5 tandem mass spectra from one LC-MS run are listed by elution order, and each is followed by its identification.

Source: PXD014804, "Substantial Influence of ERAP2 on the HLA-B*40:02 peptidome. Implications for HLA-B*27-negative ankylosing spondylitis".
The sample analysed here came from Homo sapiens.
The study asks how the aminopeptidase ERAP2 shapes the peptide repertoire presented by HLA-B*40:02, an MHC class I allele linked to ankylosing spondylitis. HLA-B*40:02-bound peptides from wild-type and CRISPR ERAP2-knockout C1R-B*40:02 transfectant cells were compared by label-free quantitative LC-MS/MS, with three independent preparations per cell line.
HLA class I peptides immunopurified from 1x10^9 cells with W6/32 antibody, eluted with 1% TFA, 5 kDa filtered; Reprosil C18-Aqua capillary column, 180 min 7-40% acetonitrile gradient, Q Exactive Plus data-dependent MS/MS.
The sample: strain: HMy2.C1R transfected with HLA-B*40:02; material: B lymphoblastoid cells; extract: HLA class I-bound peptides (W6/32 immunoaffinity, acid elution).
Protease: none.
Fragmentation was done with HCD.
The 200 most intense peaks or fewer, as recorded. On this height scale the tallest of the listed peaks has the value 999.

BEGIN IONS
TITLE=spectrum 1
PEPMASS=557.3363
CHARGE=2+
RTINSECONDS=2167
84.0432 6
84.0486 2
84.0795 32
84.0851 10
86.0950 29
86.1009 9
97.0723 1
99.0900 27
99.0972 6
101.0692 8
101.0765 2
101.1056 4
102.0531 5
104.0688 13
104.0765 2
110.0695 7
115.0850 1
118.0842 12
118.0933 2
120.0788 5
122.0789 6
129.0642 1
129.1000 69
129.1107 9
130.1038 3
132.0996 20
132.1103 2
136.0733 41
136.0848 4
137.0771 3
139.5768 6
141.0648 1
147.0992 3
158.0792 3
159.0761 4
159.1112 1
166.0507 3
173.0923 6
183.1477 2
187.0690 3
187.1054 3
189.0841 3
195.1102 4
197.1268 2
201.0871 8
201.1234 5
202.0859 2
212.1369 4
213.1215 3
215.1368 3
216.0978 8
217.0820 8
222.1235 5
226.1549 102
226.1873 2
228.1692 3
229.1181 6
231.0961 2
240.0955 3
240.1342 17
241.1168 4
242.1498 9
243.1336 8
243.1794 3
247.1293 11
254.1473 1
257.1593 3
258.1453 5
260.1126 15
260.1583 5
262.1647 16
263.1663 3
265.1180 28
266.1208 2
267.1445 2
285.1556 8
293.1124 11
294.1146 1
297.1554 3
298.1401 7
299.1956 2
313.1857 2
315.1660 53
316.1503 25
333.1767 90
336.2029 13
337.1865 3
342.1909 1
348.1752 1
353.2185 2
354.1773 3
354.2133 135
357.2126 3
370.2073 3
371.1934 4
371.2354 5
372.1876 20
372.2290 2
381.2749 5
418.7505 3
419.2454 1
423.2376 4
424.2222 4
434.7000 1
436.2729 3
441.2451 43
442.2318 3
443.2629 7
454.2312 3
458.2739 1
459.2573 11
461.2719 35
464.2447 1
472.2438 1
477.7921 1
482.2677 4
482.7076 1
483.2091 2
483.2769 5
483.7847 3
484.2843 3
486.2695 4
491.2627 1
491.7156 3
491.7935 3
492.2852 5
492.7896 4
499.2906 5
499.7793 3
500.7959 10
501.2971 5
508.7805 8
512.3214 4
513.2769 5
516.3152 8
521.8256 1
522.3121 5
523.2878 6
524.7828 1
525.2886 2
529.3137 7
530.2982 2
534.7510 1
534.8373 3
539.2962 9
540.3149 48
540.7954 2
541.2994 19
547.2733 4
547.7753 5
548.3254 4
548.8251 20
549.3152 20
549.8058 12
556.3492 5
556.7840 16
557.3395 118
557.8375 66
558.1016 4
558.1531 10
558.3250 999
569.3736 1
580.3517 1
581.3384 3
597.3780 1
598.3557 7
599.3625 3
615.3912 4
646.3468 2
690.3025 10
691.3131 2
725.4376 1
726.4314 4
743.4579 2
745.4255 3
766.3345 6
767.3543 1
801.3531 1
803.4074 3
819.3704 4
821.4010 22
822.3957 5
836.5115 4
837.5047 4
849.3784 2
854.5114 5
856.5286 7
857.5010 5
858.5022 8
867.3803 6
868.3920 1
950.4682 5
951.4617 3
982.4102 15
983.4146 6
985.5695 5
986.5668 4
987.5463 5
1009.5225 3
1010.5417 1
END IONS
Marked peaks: 132.10: y1, 260.16: y2, 516.32: y4, 615.39: y5, 372.23: y6(2+), 856.53: y7, 985.57: y8, 258.15: b2, 371.24: b3, 499.29: b4, 598.36: b5, 854.51: b7, 491.79: b8(2+), 242.15: y2-18, 243.13: y2-17, 370.21: y3-18, 371.19: y3-17, 240.13: b2-18, 241.12: b2-17, 353.22: b3-18, 482.27: b4-17, 580.35: b5-18, 581.34: b5-17, 836.51: b7-18, 418.75: b7-18(2+), 419.25: b7-17(2+), 483.28: b8-17(2+), 101.11: a1, 548.33: p-18(2+), 548.83: p-17(2+), 557.34: p(2+), 84.04: imm(E-18), 86.10: imm(L/I), 557.84: p(2+) iso1, 599.36: b5 iso1, 986.57: y8 iso1
Interpretation: KELQVKQQL, 90%
Modified residues: none | Formula: C49H88N14O15 | Monoisotopic mass: 1112.6554 Da | Matched intensity: 14% | Bond coverage: 7 of 8 | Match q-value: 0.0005

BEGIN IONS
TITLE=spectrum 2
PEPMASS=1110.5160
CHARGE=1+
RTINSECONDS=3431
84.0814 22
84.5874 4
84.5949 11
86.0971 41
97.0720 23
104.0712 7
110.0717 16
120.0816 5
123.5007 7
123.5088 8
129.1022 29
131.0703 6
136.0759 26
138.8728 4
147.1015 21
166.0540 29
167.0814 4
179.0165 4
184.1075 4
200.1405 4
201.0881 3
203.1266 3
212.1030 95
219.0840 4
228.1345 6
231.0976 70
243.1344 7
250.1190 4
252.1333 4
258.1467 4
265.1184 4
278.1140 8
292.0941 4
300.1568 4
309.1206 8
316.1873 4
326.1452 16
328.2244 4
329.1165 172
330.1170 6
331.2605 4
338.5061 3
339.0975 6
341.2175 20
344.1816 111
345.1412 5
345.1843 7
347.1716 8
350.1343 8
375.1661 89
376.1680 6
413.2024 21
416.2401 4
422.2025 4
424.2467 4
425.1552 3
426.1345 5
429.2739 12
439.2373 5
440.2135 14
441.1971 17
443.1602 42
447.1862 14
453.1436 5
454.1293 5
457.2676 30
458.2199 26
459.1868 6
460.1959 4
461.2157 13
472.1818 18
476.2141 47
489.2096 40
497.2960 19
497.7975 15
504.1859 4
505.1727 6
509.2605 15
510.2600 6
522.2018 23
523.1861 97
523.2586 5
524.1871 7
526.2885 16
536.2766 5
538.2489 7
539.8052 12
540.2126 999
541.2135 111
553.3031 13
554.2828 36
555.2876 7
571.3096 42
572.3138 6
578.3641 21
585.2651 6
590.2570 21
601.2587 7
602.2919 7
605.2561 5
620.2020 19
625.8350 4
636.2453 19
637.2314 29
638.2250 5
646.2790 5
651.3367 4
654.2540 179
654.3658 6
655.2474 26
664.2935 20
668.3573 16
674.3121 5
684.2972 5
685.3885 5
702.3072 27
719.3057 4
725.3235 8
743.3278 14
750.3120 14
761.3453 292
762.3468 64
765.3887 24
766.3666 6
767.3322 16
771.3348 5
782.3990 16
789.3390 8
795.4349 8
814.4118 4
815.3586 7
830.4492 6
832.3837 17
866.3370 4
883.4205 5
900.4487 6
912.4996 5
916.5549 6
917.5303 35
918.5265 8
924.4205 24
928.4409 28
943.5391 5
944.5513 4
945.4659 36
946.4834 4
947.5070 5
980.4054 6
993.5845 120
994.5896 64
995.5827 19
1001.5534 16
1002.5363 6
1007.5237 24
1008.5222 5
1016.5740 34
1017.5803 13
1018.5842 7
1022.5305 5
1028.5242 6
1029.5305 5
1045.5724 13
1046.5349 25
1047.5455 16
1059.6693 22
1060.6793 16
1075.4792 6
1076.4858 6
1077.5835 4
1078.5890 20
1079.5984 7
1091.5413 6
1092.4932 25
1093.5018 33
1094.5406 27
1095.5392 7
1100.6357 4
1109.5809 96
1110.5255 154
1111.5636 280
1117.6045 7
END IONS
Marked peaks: 166.05: y1, 329.12: y2, 443.16: y3, 540.21: y4, 654.25: y5, 767.33: y6, 231.10: b2, 344.18: b3, 457.27: b4, 571.31: b5, 668.36: b6, 782.40: b7, 945.47: b8, 265.12: y2-64, 476.21: y4-64, 522.20: y4-18, 523.19: y4-17, 590.26: y5-64, 637.23: y5-17, 750.31: y6-17, 553.30: b5-18, 554.28: b5-17, 651.34: b6-17, 928.44: b8-17, 316.19: a3, 429.27: a4, 1092.49: p-18, 184.11: internal NP-28, 200.14: internal IN-28, 212.10: internal NP, 228.13: internal IN, 243.13: internal EI, 250.12: internal NY-28, 278.11: internal NY, 326.15: internal NPN, 341.22: internal IIN, 375.17: internal PNY, 489.21: internal NPNY, 86.10: imm(L/I), 136.08: imm(Y), 330.12: y2 iso1, 345.18: b3 iso1, 376.17: internal PNY iso1, 524.19: y4-17 iso1, 541.21: y4 iso1, 555.29: b5-17 iso1, 572.31: b5 iso1, 1093.50: p-18 iso1
Interpretation: TEIINPNYM[Oxidation], 99%
Modified residues: oxidation on M9 | Formula: C48H75N11O17S | Monoisotopic mass: 1109.5063 Da | Matched intensity: 53% | Bond coverage: 7 of 8 | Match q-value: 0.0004

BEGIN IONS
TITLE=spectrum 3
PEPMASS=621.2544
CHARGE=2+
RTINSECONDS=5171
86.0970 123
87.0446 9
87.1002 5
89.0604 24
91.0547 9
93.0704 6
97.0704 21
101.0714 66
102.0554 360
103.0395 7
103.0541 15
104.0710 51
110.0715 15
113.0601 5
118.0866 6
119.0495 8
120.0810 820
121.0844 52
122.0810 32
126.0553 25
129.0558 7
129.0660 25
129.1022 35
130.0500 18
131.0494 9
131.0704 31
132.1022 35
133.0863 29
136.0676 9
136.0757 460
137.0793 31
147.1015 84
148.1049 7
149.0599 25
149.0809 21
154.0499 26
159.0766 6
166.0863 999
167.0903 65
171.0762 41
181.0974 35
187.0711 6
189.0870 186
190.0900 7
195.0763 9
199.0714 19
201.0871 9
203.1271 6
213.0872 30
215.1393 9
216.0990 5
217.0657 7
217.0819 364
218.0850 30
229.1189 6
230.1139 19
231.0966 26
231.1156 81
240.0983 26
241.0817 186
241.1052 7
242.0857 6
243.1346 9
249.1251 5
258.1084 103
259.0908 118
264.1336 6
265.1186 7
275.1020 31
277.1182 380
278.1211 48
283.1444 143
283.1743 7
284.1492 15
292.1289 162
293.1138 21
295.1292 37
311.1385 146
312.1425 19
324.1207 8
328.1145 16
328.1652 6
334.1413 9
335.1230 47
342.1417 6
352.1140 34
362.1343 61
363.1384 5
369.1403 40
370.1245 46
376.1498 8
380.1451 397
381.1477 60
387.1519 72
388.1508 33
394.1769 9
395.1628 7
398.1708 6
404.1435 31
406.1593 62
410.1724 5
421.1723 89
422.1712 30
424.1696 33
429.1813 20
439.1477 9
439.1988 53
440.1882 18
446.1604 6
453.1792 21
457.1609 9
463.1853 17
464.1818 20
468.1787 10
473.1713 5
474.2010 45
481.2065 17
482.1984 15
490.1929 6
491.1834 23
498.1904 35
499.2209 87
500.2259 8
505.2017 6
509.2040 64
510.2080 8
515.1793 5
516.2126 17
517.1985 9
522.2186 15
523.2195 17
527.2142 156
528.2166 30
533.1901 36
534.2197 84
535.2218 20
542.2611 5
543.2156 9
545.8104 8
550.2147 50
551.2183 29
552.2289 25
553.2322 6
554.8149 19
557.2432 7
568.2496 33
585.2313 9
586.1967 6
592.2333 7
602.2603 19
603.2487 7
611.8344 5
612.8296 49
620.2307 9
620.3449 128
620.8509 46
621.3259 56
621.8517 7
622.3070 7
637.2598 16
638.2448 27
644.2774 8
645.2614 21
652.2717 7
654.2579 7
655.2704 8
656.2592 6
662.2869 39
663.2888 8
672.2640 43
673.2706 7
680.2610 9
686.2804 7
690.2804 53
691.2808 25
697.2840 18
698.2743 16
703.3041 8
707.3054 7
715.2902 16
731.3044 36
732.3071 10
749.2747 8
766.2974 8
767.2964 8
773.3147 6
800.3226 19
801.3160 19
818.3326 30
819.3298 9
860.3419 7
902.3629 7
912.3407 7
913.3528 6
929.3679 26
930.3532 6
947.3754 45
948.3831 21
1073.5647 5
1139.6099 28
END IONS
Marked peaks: 166.09: y1, 295.13: y2, 424.17: y3, 552.23: y4, 715.29: y5, 217.08: b2, 380.15: b3, 527.21: b4, 690.28: b5, 818.33: b6, 947.38: b7, 277.12: y2-18, 406.16: y3-18, 534.22: y4-18, 697.28: y5-18, 698.27: y5-17, 199.07: b2-18, 362.13: b3-18, 509.20: b4-18, 672.26: b5-18, 800.32: b6-18, 801.32: b6-17, 929.37: b7-18, 930.35: b7-17, 189.09: a2, 499.22: a4, 230.11: internal QE-28, 231.10: internal EE-28, 240.10: internal QE-18, 241.08: internal EE-18, 258.11: internal QE, 259.09: internal EE, 264.13: internal YQ-28, 265.12: internal EY-28, 275.10: internal EY-18, 283.14: internal YF-28, 292.13: internal YQ, 293.11: internal EY, 311.14: internal YF, 369.14: internal QEE-18, 387.15: internal QEE, 421.17: internal YQE, 439.20: internal FYQ, 474.20: internal YFY, 550.21: internal YQEE, 602.26: internal YFYQ, 603.25: internal EYFY, 101.07: imm(Q), 102.06: imm(E), 120.08: imm(F), 136.08: imm(Y), 121.08: imm(F) iso1, 137.08: imm(Y) iso1, 167.09: y1 iso1, 190.09: a2 iso1, 218.09: b2 iso1, 242.09: internal EE-18 iso1, 278.12: y2-18 iso1, 284.15: internal YF-28 iso1, 312.14: internal YF iso1, 363.14: b3-18 iso1, 381.15: b3 iso1, 500.23: a4 iso1, 510.21: b4-18 iso1, 528.22: b4 iso1, 535.22: y4-18 iso1, 551.22: internal YQEE iso1, 553.23: y4 iso1, 673.27: b5-18 iso1, 691.28: b5 iso1, 819.33: b6 iso1, 948.38: b7 iso1
Interpretation: SEYFYQEEF, 99%
Modified residues: none | Formula: C59H72N10O20 | Monoisotopic mass: 1240.4924 Da | Matched intensity: 74% | Bond coverage: 7 of 8 | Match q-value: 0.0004

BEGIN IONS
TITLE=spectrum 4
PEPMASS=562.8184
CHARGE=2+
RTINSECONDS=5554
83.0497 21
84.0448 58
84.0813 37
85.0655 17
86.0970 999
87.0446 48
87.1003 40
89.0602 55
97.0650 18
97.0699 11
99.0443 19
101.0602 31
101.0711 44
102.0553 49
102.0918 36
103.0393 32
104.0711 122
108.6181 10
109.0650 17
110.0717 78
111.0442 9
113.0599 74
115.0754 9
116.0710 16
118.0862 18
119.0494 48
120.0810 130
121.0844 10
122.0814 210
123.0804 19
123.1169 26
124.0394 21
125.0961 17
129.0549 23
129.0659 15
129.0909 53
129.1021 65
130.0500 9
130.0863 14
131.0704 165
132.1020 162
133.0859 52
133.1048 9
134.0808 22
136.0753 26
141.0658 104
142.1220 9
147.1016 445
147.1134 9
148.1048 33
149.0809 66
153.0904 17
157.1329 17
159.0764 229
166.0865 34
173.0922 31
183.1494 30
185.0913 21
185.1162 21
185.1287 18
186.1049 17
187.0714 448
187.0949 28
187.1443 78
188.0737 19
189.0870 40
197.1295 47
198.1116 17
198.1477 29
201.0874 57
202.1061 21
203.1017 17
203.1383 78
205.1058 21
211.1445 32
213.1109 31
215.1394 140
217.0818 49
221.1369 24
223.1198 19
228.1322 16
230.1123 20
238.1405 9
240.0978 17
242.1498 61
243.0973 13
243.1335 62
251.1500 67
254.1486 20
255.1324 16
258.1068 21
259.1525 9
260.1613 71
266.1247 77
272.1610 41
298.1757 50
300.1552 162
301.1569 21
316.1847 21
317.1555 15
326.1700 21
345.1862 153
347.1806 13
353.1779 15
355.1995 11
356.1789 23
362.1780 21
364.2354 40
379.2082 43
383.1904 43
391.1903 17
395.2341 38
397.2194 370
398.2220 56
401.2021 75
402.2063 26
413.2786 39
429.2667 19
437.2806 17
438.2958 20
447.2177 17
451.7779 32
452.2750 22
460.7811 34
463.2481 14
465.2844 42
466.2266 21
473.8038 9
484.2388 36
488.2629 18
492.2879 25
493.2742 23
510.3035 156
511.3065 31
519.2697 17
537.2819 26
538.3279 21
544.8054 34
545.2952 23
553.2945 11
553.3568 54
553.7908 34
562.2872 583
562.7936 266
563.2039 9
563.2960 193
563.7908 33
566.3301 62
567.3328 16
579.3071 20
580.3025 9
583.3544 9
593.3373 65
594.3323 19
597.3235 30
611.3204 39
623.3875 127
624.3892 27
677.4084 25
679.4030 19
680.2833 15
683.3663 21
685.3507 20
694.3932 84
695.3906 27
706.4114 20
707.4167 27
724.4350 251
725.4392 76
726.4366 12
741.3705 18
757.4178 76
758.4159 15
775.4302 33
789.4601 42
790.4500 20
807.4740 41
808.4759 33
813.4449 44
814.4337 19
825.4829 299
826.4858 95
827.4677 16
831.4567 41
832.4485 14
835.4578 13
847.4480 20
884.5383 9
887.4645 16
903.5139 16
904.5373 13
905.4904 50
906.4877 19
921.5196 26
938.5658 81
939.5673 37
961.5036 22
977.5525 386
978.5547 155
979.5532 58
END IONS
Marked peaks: 132.10: y1, 260.16: y2, 397.22: y3, 510.30: y4, 623.39: y5, 724.44: y6, 825.48: y7, 938.57: y8, 187.07: b2, 300.16: b3, 401.20: b4, 242.15: y2-18, 243.13: y2-17, 379.21: y3-18, 493.27: y4-17, 807.47: y7-18, 460.78: y8-18(2+), 383.19: b4-18, 484.24: b5-18, 597.32: b6-18, 488.26: b9-18(2+), 159.08: a2, 272.16: a3, 185.09: internal TT-18, 187.14: internal LT-28, 197.13: internal LT-18, 203.10: internal TT, 215.14: internal LT, 251.15: internal IH, 266.12: internal HQ, 298.18: internal LTT-18, 316.18: internal LTT, 364.24: internal LIH, 465.28: internal TLIH, 84.04: imm(E-18), 86.10: imm(L/I), 101.07: imm(Q), 102.06: imm(E), 110.07: imm(H), 87.10: imm(L/I) iso1, 133.10: y1 iso1, 188.07: b2 iso1, 301.16: b3 iso1, 398.22: y3 iso1, 402.21: b4 iso1, 511.31: y4 iso1, 624.39: y5 iso1, 725.44: y6 iso1, 726.44: y6 iso2, 808.48: y7-18 iso1, 826.49: y7 iso1, 939.57: y8 iso1
Interpretation: GELTTLIHQL, 99%
Modified residues: none | Formula: C50H85N13O16 | Monoisotopic mass: 1123.6237 Da | Matched intensity: 44% | Bond coverage: 8 of 9 | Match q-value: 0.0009

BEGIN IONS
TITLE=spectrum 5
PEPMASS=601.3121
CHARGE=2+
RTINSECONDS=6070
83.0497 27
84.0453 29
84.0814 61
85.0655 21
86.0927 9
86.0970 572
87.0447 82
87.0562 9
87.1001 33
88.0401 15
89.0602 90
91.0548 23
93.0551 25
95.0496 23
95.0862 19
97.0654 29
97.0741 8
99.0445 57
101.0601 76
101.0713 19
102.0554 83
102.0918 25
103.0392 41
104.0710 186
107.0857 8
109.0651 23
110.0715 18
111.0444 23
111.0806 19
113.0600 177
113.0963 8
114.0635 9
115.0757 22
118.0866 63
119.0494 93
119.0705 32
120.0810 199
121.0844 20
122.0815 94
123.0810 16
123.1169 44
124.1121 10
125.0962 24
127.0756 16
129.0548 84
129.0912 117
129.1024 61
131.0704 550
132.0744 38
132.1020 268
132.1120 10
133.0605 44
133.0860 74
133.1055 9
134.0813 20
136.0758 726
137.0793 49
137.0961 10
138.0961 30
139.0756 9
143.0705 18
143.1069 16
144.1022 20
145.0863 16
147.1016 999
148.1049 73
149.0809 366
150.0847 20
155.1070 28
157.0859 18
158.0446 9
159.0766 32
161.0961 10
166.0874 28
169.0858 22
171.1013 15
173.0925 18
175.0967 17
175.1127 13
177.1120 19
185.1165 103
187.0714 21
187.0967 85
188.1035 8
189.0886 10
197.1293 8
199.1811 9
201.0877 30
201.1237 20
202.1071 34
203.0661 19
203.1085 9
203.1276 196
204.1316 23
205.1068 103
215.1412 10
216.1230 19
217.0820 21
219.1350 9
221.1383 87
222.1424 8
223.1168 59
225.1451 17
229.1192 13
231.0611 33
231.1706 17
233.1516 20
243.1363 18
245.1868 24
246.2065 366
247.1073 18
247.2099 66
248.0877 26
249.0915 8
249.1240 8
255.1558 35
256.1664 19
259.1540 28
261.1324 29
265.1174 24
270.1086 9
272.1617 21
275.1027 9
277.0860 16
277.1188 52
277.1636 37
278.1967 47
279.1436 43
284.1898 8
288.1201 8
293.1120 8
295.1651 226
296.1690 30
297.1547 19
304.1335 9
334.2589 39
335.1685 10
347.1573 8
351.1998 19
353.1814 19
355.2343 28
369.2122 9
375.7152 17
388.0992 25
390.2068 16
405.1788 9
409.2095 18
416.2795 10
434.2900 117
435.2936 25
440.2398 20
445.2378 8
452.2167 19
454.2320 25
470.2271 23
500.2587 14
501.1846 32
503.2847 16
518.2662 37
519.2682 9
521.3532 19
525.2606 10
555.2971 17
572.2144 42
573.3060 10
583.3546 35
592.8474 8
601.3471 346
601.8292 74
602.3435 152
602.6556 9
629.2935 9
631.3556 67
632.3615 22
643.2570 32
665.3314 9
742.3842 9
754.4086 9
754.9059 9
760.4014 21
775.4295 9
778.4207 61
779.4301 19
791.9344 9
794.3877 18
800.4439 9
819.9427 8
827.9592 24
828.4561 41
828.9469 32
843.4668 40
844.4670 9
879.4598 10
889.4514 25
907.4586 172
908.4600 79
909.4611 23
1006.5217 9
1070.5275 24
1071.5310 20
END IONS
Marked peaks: 132.10: y1, 295.17: y2, 277.09: b2, 405.18: b3, 518.27: b4, 631.36: b5, 778.42: b6, 907.46: b7, 454.23: b7(2+), 1070.53: b8, 500.26: b4-18, 760.40: b6-18, 843.47: b7-64, 889.45: b7-18, 1006.52: b8-64, 503.28: internal LLFE, 84.05: imm(E-18), 84.08: imm(K-17), 86.10: imm(L/I), 102.06: imm(E), 120.08: imm(F), 136.08: imm(Y), 87.10: imm(L/I) iso1, 121.08: imm(F) iso1, 137.08: imm(Y) iso1, 296.17: y2 iso1, 519.27: b4 iso1, 632.36: b5 iso1, 779.43: b6 iso1, 844.47: b7-64 iso1, 908.46: b7 iso1, 909.46: b7 iso2, 1071.53: b8 iso1
Interpretation: M[Oxidation]EKLLFEYL, 98%
Modified residues: oxidation on M1 | Formula: C57H88N10O16S | Monoisotopic mass: 1200.6100 Da | Matched intensity: 28% | Bond coverage: 7 of 8 | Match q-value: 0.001